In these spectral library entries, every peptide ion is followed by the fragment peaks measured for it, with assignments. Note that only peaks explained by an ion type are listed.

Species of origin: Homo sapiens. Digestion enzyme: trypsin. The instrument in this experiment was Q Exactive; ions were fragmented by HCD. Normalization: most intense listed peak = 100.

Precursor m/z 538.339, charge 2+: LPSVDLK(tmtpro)
#1 451.320 100 (y1)
#2 679.432 62 (y3)
#3 564.405 59 (y2)
#4 865.532 35 (y5)
#5 399.188 32 (int. PSVD)
#6 183.149 29 (a2)
#7 305.215 24 (intact tag)
#8 211.144 24 (b2)
#9 778.500 17 (y4)
#10 298.176 16 (b3)
#11 266.150 16 (int. PSV-18)
#12 280.166 15 (b3-18)
#13 302.135 10 (int. SVD)
#14 284.161 8 (int. PSV)
Confidence: 0.99

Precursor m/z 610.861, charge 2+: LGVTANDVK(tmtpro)
#1 451.320 100 (y1)
#2 550.388 46 (y2)
#3 779.457 26 (y4)
#4 665.415 23 (y3)
#5 305.214 21 (intact tag)
#6 171.113 20 (b2)
#7 173.092 18 (int. TA)
#8 145.097 18 (int. TA-28)
#9 240.134 16 (int. GVT-18)
#10 201.123 15 (int. VT)
#11 850.492 13 (y5)
#12 258.145 13 (int. GVT)
#13 183.113 12 (int. VT-18)
#14 230.077 10 (int. ND)
#15 270.181 8 (b3)
#16 157.097 8 (int. GV)
#17 353.218 7 (b4-18)
#18 155.081 7 (int. TA-18)
#19 301.114 6 (int. AND)
#20 402.162 5 (int. TAND)
#21 371.228 5 (b4)
Confidence: 0.99

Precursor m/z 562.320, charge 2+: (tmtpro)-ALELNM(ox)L
#1 618.377 100 (b3)
#2 376.251 46 (b1)
#3 489.335 42 (b2)
#4 731.461 27 (b4)
#5 215.139 26 (y2-64)
#6 845.504 14 (b5)
#7 590.382 12 (a3)
#8 279.137 10 (y2)
#9 102.055 10 (Imm-E)
#10 305.214 9 (intact tag)
#11 348.256 8 (a1)
#12 228.134 7 (int. LN)
#13 262.085 7 (int. NM(ox))
#14 703.466 5 (a4)
#15 461.339 5 (a2)
Confidence: 0.98

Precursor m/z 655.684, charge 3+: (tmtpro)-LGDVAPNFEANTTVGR
#1 590.347 100 (b3)
#2 760.452 44 (b5)
#3 120.081 44 (Imm-F)
#4 689.415 44 (b4)
#5 212.103 39 (int. PN)
#6 718.384 36 (y7)
#7 305.214 21 (intact tag)
#8 847.427 20 (y8)
#9 994.495 19 (y9)
#10 175.119 16 (y1)
#11 647.348 14 (y6)
#12 1108.538 14 (y10)
#13 418.298 13 (b1)
#14 1205.590 13 (y11)
#15 102.055 10 (Imm-E)
#16 533.303 10 (y5)
#17 184.108 9 (int. PN-28)
#18 359.171 9 (int. PNF)
#19 432.257 8 (y4)
#20 475.320 7 (b2)
#21 232.141 7 (y2)
#22 661.421 7 (a4)
#23 742.441 7 (b5-18)
Confidence: 0.99